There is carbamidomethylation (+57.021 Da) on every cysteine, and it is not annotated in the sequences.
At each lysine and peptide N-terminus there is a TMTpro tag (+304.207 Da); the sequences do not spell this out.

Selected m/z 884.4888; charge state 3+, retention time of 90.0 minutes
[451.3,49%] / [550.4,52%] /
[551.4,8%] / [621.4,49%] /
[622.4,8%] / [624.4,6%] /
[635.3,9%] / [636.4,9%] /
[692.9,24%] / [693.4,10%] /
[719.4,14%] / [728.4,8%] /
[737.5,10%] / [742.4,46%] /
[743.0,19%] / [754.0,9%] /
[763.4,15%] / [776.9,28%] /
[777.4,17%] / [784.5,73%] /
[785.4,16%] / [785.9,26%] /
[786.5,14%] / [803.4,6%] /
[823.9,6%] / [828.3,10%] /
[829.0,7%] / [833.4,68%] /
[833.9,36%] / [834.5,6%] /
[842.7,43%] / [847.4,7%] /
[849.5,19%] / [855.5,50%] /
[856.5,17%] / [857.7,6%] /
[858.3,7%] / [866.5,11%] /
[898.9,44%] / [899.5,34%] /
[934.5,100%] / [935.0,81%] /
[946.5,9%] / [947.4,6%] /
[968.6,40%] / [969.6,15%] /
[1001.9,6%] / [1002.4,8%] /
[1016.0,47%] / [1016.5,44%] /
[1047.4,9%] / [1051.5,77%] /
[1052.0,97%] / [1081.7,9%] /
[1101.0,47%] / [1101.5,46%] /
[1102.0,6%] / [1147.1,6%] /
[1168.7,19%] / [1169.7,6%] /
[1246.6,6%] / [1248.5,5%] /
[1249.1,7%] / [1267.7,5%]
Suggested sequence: DALDQVGHEDVSILAYAVK
ID confidence: 99%
Formula: C106[13C]14H193N25[15N]4O37
Mass error: -0.7 ppm
Share of listed intensity explained: 64%
Cleavages seen: 13 of 18
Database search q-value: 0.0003
Source protein: Delta-aminolevulinic acid dehydratase (KY5_4543, A0A291QCY3)
Protein's organism: Streptomyces formicae
Peak annotations: y1 (451.3) | y2 (550.4) | y3 (621.4) | y4 (784.5) | y5 (855.5) | y6 (968.6) | y7 (1081.7) | y8 (1168.7) | y9 (1267.7) | b4 (719.4) | b5 (847.4) | b6 (946.5) | b9++ (635.3) | b10++ (692.9) | b11++ (742.4) | b12++ (785.9) | b13++ (842.7) | b14++ (898.9) | b15++ (934.5) | b16++ (1016.0) | b17++ (1052.0) | b18++ (1101.0) | b12-H2O++ (776.9) | b13-H2O++ (833.4) | y2 M+1 (551.4) | y3 M+1 (622.4) | y4 M+1 (785.4) | y5 M+1 (856.5) | b6 M+1 (947.4) | y6 M+1 (969.6) | y8 M+1 (1169.7)

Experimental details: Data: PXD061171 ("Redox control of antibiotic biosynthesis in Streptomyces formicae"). Origin (species): Streptomyces formicae. Sample details: material: whole-cell biomass; medium: SFM agar; time: 5 days growth. Digestion was done with trypsin. How were the spectra acquired? On Orbitrap Eclipse, using CID. Low-resolution MS/MS; allow 0.5 m/z on fragment masses.